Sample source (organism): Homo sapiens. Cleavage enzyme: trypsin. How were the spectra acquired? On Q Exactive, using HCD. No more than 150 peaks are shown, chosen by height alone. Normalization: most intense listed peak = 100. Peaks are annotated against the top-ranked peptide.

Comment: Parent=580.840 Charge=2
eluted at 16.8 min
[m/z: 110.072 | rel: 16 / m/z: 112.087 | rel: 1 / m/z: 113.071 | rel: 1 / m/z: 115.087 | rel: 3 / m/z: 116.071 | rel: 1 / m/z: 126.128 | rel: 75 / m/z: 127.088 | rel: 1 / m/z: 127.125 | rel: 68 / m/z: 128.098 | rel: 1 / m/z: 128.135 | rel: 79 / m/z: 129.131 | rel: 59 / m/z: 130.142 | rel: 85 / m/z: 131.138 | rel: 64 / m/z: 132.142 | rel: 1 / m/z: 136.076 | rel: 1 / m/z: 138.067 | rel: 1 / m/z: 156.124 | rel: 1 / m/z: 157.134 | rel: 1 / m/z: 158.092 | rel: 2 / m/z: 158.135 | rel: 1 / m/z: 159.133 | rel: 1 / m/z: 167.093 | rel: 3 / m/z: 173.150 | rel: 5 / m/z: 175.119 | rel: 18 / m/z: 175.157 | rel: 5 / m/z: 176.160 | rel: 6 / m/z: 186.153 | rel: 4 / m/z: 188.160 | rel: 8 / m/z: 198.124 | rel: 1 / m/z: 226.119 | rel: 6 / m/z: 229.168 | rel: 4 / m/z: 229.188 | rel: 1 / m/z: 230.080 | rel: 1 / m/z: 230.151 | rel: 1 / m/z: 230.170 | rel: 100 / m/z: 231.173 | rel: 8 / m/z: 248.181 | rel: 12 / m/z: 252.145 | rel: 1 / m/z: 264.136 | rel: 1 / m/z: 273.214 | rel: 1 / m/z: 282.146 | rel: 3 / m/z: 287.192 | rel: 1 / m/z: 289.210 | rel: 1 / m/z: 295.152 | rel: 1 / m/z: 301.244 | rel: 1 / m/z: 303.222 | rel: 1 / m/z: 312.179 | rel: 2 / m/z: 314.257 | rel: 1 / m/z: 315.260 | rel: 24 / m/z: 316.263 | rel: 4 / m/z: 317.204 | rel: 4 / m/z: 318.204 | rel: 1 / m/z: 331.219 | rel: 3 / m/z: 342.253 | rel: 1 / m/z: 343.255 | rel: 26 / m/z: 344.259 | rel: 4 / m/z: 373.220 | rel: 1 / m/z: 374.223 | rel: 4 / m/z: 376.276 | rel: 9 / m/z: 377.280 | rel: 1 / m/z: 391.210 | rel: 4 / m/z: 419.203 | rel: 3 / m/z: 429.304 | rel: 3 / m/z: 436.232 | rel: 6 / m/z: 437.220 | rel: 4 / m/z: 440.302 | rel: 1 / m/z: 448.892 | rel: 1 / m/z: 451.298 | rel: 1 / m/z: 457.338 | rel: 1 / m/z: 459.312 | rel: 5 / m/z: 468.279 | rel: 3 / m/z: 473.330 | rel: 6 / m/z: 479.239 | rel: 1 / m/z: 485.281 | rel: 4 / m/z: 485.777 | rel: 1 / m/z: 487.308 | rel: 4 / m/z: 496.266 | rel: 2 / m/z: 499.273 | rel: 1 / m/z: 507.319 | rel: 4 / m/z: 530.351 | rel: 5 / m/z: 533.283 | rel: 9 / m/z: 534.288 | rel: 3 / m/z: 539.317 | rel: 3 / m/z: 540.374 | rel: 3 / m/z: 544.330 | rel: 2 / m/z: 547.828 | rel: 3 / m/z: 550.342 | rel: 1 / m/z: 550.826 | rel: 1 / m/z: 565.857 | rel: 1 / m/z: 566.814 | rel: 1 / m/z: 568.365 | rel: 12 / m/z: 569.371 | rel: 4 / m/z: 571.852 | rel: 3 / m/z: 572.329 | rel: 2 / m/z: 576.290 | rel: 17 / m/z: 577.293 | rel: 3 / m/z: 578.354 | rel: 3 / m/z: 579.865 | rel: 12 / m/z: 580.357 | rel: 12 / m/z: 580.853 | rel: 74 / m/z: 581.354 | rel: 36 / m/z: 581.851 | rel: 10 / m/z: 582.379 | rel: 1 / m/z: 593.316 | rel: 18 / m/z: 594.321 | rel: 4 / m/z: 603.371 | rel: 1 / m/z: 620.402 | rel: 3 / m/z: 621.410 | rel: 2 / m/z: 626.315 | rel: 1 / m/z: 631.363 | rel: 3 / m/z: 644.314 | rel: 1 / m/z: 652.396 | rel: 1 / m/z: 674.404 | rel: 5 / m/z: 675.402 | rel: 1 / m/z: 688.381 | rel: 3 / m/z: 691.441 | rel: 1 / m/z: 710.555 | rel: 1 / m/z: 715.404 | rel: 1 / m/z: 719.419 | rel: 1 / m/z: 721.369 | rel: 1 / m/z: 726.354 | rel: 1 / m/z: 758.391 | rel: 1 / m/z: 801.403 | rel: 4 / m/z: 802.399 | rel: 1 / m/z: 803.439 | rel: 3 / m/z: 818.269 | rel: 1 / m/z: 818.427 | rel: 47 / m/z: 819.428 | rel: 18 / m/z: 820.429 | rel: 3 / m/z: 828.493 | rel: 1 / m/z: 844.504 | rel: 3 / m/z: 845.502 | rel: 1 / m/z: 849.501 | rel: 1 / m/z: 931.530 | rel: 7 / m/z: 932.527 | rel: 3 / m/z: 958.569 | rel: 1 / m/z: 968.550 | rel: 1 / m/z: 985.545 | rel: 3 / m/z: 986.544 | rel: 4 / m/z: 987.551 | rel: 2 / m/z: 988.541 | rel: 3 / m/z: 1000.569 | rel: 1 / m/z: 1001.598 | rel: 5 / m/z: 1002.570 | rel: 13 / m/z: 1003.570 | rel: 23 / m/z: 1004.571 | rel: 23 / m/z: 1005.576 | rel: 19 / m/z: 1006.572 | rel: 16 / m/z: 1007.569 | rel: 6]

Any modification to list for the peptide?
Yes, this peptide carries a TMT 6/10/11-plex tag on the N-terminus.

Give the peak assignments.
110.07 → immonium H
112.09 → immonium R-NH3
126.13 → reporter
127.13 → reporter
128.14 → reporter
129.13 → reporter
130.14 → reporter
131.14 → reporter
132.14 → reporter M+1
158.09 → y1-NH3
175.12 → y1
230.17 → cleaved tag
231.17 → cleaved tag M+1
264.14 → int PPS-H2O
282.15 → int PPS
295.15 → y2-NH3
312.18 → y2
315.26 → a1
316.26 → a1 M+1
343.26 → b1
344.26 → b1 M+1
419.20 → int PPSH
440.30 → b2
479.24 → y4-NH3
496.27 → y4
540.37 → a3
568.37 → b3
569.37 → b3 M+1
572.33 → prec-NH3 2+
576.29 → y5-NH3
577.29 → y5-NH3 M+1
593.32 → y5
594.32 → y5 M+1
644.31 → int PQPPSH
721.37 → y6
801.40 → y7-NH3
802.40 → y7-NH3 M+1
818.43 → y7
819.43 → y7 M+1
820.43 → y7 M+2
849.50 → b6
968.55 → b7-H2O

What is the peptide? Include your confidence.
[TMT6plex]-LPQPPSHR [99%]

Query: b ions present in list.
b1, b2, b3 and b6.

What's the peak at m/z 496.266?
The annotation at m/z 496.266 is y4, which stands for the last 4 residues (PSHR), charge 1+.

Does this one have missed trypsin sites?
Missed sites: 0.